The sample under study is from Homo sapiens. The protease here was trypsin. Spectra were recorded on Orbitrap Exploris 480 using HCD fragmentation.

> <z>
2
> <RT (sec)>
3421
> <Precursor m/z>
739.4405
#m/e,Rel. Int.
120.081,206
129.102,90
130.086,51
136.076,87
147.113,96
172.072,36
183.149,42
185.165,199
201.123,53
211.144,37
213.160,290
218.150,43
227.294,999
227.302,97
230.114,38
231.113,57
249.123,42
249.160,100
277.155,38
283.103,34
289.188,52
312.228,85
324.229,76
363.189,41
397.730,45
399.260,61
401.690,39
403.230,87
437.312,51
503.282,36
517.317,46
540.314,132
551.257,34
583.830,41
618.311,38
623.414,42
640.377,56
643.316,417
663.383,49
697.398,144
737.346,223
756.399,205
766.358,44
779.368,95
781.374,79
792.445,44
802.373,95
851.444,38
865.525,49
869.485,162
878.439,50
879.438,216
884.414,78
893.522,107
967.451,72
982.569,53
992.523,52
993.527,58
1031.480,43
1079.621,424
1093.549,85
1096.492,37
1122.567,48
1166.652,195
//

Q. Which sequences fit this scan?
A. IVVSPILIPENQR [secure]

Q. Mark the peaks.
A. [(185.165, "a2"), (213.160, "b2"), (312.228, "b3"), (324.229, "int(PIL)"), (399.260, "b4"), (437.312, "int(PILI)"), (540.314, "y9(2+)"), (583.830, "y10(2+)"), (643.316, "y5"), (756.399, "y6"), (869.485, "y7"), (982.569, "y8"), (1079.621, "y9"), (1166.652, "y10")]

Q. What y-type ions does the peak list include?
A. y5, y6, y7, y8, y9 and y10.